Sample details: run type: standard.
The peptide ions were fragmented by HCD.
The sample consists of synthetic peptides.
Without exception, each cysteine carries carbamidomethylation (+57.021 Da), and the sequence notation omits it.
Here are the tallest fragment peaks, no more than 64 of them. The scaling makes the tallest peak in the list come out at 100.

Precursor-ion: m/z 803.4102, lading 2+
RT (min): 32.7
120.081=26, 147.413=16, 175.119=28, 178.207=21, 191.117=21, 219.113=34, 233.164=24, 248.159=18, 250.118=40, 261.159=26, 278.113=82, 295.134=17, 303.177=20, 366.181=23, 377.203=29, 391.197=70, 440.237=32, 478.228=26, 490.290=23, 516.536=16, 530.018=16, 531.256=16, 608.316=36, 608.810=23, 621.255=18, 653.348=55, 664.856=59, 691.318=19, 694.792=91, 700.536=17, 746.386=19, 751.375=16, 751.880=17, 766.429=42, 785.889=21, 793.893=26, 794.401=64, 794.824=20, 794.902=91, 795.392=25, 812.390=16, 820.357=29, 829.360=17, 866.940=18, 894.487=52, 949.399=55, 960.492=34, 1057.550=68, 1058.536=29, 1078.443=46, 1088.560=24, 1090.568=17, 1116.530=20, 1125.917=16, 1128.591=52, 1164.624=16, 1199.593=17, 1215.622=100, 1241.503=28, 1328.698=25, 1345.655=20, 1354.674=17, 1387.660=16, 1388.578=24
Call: NYLSAYQLNVHQR (0.99)
Elemental formula: C71H108N22O21
Calculated monoisotopic mass: 1604.8059 Da
Intensity explained: 48%
Bond coverage: 11 of 12
Residues whose order the peaks leave open: N9-V10
Interpreted peaks: 175.119 -> y1, 250.118 -> a2, 278.113 -> b2, 303.177 -> y2, 391.197 -> b3, 440.237 -> y3, 478.228 -> b4, 531.256 -> b5-H2O, 608.316 -> y10++, 653.348 -> y5, 664.856 -> y11++, 746.386 -> y12++, 766.429 -> y6, 794.401 -> prec-H2O++, 794.902 -> prec-NH3++, 894.487 -> y7, 1057.550 -> y8, 1128.591 -> y9, 1215.622 -> y10, 1328.698 -> y11